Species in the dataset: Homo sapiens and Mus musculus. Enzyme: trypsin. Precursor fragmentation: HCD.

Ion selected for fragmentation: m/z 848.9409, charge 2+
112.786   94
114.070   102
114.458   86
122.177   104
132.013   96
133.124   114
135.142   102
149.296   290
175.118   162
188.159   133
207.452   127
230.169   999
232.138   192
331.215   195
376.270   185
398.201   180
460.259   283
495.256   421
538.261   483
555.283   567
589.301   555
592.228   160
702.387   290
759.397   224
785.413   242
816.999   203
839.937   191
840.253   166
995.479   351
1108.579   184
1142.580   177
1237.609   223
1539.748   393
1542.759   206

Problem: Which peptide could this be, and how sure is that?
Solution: [+229.1629]-TEELGPASQPPEGR [99%]

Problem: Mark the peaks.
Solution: 175.118: y1, 232.138: y2, 555.283: y5, 995.479: y10, 1108.579: y11, 1237.609: y12, 331.215: b1, 460.259: b2, 589.301: b3, 702.387: b4, 759.397: b5, 1142.580: b9, 538.261: y5-NH3, 839.937: precursor-H2O++, 230.169: whole tag

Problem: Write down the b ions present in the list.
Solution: b1, b2, b3, b4, b5 and b9.

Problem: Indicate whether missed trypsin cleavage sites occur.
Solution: No missed cleavages.

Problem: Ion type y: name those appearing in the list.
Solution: y1, y2, y5, y10, y11 and y12.